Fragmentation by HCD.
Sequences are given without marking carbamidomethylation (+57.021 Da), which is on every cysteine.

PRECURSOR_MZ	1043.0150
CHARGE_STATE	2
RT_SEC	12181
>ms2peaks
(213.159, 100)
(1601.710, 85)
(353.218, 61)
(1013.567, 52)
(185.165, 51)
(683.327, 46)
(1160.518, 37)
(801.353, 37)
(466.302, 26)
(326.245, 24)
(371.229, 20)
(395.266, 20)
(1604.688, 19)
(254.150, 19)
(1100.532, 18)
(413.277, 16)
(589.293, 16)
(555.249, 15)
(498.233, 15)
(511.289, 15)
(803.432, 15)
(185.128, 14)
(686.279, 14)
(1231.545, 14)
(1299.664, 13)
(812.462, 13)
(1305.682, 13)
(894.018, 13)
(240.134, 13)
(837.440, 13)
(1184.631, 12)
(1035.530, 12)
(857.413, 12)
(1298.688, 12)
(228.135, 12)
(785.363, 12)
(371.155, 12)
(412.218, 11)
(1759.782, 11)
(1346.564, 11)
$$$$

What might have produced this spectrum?
1) VIISAPSADAPMFVMGVNHE, 99%

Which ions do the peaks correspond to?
{"498.233": "y4", "555.249": "y5", "686.279": "y6", "785.363": "y7", "1160.518": "y10", "1231.545": "y11", "1346.564": "y12", "1601.710": "y15", "801.353": "y15++", "1759.782": "y17", "213.159": "b2", "326.245": "b3", "413.277": "b4", "395.266": "b4-H2O", "466.302": "b5-H2O", "185.165": "a2", "371.155": "int PSAD"}